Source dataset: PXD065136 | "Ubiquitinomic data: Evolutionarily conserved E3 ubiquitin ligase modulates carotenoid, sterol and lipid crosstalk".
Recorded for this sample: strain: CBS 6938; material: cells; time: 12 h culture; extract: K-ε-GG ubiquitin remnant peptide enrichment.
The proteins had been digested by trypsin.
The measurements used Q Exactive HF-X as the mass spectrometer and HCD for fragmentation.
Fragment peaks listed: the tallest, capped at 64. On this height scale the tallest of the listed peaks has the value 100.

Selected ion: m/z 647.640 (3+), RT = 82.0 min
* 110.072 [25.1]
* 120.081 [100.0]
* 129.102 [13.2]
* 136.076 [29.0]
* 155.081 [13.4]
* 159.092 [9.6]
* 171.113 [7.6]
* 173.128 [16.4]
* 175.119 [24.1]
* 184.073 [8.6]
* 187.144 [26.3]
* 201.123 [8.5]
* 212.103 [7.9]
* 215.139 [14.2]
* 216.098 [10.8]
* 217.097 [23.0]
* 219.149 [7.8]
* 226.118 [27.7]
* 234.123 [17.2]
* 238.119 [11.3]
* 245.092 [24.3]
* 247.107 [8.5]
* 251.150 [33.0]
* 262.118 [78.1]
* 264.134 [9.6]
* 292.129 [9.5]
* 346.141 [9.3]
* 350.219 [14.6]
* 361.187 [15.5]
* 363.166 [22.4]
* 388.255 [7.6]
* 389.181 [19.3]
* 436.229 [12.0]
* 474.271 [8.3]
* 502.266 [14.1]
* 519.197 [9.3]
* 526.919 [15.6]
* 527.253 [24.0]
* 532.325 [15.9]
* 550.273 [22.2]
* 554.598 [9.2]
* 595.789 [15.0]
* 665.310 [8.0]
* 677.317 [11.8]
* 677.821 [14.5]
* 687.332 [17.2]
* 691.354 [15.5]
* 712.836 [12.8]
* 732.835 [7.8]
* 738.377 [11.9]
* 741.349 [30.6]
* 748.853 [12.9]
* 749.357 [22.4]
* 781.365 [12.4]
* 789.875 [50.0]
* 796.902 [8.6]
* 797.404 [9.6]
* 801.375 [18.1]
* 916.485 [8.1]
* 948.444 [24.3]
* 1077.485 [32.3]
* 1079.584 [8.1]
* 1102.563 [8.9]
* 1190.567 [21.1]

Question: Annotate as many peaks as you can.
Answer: H immonium (110.072), F immonium (120.081), Y immonium (136.076), internal PG (155.081), y1 (175.119), internal NT (216.098), internal PGA (226.118), a2 (234.123), b2-NH3 (245.092), b2 (262.118), internal GAY (292.129), b3-NH3 (346.141), b3 (363.166), internal PGAY (389.181), y3 (436.229), internal PGAYL (502.266), y13+++ (526.919), y13+++ M+1 (527.253), y4 (550.273), y9++ (595.789), y10++ (677.317), y10++ M+1 (677.821), y5 (687.332), y11++ (712.836), y12-NH3++ (732.835), y12++ (741.349), y13-NH3++ (781.365), y13++ (789.875), y6 (801.375), y7 (948.444), y8 (1077.485), y9 (1190.567)

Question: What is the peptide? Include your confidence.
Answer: FNTPGAYLEFNHNFNR
Chance of being right: 0.99